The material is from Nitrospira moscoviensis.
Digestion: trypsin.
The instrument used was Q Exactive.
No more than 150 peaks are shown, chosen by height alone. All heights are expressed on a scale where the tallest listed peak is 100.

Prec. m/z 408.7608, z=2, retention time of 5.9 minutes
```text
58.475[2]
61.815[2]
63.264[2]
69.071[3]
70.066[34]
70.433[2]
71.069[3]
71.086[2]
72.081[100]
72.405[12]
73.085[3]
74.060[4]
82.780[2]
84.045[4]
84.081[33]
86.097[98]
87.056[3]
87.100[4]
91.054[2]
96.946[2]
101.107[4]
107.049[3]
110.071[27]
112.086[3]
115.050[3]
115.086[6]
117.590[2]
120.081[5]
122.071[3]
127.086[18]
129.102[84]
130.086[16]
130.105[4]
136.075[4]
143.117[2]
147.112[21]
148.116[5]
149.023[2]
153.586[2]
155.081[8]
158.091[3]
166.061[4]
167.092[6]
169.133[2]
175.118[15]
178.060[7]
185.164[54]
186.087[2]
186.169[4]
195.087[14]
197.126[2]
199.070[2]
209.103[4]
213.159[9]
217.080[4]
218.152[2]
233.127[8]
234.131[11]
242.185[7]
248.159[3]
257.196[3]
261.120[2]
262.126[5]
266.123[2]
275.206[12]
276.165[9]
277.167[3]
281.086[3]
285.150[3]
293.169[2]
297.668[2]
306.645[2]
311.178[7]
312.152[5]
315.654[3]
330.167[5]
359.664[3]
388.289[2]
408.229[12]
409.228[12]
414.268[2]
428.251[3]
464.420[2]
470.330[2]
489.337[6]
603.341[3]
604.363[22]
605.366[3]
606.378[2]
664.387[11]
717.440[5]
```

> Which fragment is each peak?
72.081 Imm-V
73.085 Imm-V iso1
74.060 Imm-T
84.081 Imm-K-NH3
86.097 Imm-L/I
87.100 Imm-L/I iso1
101.107 Imm-K
129.102 y1-H2O
130.086 y1-NH3
130.105 y1-H2O iso1
147.112 y1
148.116 y1 iso1
185.164 a2
186.169 a2 iso1
199.070 int DT-H2O
213.159 b2
217.080 int DT
242.185 int LK
257.196 y2-H2O
275.206 y2
312.152 int IDT-H2O
330.167 int IDT
388.289 y3
489.337 y4
604.363 y5
605.366 y5 iso1
717.440 y6

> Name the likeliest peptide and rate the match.
VIDTLKK
Confidence: firm
Other candidates: none in contention